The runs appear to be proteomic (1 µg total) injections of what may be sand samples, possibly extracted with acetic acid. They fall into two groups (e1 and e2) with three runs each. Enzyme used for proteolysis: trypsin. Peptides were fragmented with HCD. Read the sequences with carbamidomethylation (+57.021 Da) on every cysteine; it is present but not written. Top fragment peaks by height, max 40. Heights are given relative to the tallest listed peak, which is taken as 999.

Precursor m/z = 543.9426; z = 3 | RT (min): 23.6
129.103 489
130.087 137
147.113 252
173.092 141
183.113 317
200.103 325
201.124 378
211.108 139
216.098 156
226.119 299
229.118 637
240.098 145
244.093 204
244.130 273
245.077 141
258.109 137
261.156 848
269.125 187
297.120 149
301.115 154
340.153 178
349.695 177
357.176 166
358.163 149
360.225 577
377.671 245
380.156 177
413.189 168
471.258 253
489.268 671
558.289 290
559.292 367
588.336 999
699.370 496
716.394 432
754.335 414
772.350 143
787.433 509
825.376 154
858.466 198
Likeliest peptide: LDEQGGATAAQVEVNK 99%
Calculated mass: 1628.8006 Da; Precursor mass error: +3.3 ppm
Fragment assignments: [(129.103, "y1-H2O"), (130.087, "y1-NH3"), (147.113, "y1"), (173.092, "int. AT"), (200.103, "int. AQ"), (201.124, "a2"), (211.108, "b2-H2O"), (229.118, "b2"), (240.098, "int. EQ-H2O"), (244.130, "y2-NH3"), (245.077, "int. DE"), (258.109, "int. EQ"), (261.156, "y2"), (340.153, "b3-H2O"), (349.695, "y6-H2O 2+"), (357.176, "int. QVE"), (358.163, "b3"), (360.225, "y3"), (471.258, "y4-H2O"), (489.268, "y4"), (588.336, "y5"), (699.370, "y6-NH3"), (716.394, "y6"), (754.335, "b8-H2O"), (772.350, "b8"), (787.433, "y7"), (825.376, "b9-H2O"), (858.466, "y8")]